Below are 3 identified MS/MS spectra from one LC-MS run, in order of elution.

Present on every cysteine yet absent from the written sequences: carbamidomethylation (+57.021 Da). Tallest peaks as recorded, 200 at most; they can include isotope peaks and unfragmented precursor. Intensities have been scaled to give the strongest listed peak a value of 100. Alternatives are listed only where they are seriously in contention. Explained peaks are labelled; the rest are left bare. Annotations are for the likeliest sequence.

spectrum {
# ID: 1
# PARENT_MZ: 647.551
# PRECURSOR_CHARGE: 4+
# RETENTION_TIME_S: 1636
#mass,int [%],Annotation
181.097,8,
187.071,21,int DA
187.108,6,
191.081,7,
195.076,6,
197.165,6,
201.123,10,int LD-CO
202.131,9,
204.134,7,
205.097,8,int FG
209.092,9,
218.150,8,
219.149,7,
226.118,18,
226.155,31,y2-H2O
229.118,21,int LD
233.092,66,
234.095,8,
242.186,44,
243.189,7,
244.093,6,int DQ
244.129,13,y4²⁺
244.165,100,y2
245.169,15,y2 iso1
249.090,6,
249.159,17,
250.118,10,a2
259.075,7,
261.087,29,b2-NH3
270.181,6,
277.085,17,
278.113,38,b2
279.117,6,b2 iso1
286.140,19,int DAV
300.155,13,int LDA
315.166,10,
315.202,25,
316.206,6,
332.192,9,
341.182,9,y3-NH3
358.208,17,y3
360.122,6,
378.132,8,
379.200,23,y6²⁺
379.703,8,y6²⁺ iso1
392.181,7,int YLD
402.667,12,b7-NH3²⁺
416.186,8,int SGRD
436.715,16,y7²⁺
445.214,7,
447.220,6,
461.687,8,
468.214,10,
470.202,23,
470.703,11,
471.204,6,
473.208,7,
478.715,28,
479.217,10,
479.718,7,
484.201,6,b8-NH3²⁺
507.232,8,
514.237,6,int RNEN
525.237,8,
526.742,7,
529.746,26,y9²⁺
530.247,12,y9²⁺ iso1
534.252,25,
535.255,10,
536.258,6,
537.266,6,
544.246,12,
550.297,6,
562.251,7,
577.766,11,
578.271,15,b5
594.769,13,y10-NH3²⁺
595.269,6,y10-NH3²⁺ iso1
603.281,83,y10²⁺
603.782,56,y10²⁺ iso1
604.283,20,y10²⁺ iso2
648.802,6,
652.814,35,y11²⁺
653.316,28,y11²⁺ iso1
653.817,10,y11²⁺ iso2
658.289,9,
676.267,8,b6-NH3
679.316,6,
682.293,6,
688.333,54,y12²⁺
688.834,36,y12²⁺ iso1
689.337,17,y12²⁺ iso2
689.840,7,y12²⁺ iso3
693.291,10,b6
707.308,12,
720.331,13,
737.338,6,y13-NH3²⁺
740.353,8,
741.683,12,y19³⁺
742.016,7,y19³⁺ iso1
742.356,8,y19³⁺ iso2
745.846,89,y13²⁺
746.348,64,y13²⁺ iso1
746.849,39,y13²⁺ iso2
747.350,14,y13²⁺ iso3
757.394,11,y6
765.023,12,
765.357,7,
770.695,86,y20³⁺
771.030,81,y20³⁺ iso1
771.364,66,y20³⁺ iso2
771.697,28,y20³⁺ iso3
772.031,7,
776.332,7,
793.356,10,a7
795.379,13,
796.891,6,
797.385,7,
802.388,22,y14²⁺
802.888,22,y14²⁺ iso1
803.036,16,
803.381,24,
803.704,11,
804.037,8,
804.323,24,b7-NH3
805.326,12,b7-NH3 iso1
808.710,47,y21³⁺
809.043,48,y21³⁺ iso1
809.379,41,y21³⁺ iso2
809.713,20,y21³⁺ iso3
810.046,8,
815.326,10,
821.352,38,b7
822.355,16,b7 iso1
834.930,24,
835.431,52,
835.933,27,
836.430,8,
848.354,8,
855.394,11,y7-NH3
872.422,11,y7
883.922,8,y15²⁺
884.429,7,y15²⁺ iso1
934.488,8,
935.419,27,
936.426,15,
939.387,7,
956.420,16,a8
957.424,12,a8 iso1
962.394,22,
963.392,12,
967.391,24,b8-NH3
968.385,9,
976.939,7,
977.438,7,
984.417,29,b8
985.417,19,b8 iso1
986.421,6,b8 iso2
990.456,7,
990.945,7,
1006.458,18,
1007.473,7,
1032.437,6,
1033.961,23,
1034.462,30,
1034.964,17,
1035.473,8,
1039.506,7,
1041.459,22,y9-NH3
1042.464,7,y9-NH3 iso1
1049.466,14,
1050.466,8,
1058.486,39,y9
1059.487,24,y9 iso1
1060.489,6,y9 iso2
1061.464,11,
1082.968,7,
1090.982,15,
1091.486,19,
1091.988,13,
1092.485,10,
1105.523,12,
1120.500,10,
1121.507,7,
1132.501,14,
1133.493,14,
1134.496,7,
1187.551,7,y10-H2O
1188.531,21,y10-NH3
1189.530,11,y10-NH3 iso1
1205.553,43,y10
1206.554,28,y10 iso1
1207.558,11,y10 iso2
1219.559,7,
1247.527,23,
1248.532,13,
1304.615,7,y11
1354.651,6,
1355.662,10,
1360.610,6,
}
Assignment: YNSGRDQYLDAVFGEDRNENPK
How sure: 99%
Could also be: none in contention
Protein match: Multifunctional fusion protein (msrA, B6EQ87); Protein's organism: Aliivibrio salmonicida; Observed mass: 2586.175 Da

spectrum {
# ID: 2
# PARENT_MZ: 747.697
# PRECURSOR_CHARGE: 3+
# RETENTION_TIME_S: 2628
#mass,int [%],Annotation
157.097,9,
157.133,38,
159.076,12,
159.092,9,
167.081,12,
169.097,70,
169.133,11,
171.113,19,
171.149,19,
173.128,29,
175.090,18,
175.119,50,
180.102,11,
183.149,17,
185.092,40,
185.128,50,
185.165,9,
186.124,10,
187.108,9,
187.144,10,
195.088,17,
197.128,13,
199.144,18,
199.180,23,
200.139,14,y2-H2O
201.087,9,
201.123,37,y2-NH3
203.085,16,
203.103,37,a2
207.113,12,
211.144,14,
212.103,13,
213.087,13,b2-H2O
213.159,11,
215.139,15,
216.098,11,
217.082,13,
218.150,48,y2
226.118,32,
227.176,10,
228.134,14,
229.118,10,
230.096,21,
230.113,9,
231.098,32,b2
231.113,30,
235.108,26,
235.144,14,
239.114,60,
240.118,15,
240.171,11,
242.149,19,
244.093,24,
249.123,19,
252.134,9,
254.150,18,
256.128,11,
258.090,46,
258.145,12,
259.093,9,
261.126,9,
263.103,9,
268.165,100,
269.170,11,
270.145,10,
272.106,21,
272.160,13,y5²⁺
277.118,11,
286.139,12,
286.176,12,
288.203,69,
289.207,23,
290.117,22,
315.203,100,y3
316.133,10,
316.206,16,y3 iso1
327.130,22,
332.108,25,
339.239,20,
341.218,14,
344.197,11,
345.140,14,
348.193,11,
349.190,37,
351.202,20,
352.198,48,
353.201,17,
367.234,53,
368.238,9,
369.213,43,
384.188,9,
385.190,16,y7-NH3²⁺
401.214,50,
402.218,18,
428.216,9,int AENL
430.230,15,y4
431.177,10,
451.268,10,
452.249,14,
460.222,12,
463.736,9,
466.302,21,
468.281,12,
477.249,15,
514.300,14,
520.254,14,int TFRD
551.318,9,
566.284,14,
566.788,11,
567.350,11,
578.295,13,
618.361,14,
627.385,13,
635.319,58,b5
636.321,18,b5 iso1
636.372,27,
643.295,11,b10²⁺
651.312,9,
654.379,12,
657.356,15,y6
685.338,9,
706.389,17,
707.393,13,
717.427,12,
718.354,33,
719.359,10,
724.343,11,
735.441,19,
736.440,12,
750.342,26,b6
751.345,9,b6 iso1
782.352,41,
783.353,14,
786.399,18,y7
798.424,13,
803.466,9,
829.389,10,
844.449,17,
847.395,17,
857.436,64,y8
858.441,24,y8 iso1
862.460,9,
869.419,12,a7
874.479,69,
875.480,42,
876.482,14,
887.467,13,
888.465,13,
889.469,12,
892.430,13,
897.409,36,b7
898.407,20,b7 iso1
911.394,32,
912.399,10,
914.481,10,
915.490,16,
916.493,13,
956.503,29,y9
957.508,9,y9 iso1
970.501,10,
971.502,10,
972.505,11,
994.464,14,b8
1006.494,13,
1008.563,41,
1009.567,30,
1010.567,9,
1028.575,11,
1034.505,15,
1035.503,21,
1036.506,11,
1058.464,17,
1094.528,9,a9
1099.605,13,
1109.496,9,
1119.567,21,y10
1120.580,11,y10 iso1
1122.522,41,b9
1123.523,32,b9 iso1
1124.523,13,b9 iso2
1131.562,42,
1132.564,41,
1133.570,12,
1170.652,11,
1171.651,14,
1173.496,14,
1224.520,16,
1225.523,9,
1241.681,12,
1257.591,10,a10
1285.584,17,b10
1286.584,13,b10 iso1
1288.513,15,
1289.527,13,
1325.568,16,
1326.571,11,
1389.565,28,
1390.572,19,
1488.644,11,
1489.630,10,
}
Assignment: TETFRDFPQYVAENLDPAK
How sure: 99%
Could also be: none in contention
Protein match: tRNA uridine(34) hydroxylase (trhO, B6EQJ5); Protein's organism: Aliivibrio salmonicida; Observed mass: 2240.069 Da
Further peaks fit a co-eluting peptide: LATTPAVVVTDDFEM[+15.9949]GTQMAK/3 at m/z 747.70, with 185.13 b2, 286.18 b3, 349.19 y3, 477.25 y4, 578.30 y5, 654.38 b7, 782.35 y7, 911.39 y8, 1058.46 y9, 1173.50 y10, 1288.51 y11, 1389.57 y12

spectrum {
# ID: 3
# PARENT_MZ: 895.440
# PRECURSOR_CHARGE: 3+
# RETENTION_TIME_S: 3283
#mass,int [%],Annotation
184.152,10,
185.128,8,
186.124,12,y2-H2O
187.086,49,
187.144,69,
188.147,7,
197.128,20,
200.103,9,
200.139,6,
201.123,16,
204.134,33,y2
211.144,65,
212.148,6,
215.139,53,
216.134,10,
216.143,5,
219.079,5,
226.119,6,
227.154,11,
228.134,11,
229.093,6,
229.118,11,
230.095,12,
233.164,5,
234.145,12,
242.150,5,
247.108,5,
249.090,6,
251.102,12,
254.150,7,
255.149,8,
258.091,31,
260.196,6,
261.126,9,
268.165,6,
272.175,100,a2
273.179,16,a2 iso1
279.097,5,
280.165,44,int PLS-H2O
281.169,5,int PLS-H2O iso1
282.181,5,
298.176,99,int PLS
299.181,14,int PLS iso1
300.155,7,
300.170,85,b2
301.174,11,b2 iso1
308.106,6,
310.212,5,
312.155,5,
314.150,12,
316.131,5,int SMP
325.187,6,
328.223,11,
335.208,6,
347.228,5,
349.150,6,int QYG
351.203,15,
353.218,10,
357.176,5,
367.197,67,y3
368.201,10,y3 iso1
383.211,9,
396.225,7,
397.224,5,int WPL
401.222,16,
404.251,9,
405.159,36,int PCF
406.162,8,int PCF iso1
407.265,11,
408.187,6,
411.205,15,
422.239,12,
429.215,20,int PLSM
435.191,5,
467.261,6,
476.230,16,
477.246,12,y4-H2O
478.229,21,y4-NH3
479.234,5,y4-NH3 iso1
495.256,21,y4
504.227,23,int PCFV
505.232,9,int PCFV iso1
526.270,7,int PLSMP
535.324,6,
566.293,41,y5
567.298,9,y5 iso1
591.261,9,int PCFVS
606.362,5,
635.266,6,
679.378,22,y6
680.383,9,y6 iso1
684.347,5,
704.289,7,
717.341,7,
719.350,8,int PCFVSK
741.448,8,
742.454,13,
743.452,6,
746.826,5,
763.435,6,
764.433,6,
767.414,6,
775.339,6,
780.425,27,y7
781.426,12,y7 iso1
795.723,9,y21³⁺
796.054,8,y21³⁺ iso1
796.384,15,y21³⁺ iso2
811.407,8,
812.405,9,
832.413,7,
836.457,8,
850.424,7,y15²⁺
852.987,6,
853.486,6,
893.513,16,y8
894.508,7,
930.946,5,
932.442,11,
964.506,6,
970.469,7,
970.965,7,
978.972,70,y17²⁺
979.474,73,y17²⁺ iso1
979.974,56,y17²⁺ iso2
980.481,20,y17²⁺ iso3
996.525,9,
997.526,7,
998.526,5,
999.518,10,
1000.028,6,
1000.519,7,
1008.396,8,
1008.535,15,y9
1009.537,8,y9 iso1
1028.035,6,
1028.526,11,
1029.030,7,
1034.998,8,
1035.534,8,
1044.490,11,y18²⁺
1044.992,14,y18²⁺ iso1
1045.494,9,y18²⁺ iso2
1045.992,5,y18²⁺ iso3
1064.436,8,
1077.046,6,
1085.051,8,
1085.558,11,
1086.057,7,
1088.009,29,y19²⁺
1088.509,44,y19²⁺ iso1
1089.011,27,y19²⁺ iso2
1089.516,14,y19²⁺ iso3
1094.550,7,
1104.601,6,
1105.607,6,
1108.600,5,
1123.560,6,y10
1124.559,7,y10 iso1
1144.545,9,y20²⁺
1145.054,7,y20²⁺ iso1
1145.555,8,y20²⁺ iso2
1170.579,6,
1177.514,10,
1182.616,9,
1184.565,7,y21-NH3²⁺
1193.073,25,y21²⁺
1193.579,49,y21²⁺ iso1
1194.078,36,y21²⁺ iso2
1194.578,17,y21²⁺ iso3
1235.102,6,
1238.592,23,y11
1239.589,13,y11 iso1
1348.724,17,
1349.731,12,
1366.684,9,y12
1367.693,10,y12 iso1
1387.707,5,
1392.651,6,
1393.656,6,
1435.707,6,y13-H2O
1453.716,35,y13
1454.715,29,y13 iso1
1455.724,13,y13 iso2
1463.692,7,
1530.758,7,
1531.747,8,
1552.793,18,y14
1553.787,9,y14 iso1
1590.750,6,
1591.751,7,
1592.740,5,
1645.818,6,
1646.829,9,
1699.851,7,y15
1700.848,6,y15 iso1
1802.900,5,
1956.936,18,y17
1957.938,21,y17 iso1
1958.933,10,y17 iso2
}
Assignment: LWPLSMPCFVSKDDDITLAQYGK
How sure: 99%
Could also be: none in contention
Protein match: Glutamate--cysteine ligase (gshA, B6EGB3); Protein's organism: Aliivibrio salmonicida; Observed mass: 2683.298 Da
Further peaks fit a co-eluting peptide: TILWNGPVGVFEFKNFEAGTAGISK/3 at m/z 894.80, with 215.14 b2, 234.15 y2, 328.22 b3, 347.23 y3, 404.25 y4, 1094.55 y11, 1645.82 y15

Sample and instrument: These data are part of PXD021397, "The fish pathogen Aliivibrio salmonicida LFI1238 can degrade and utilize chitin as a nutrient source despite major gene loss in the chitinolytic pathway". This sample is of Aliivibrio salmonicida LFI1238 origin. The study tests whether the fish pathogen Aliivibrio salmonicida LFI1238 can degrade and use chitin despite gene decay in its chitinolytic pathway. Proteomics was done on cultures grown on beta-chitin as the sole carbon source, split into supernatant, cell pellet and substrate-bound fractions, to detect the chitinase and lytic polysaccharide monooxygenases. The sample: strain: LFI1238; medium: minimal medium with 1% beta-chitin as sole carbon source; time: mid-exponential phase. The peptides come from proteins digested with trypsin. The fragmentation method was HCD, and the measurements were made on Q Exactive.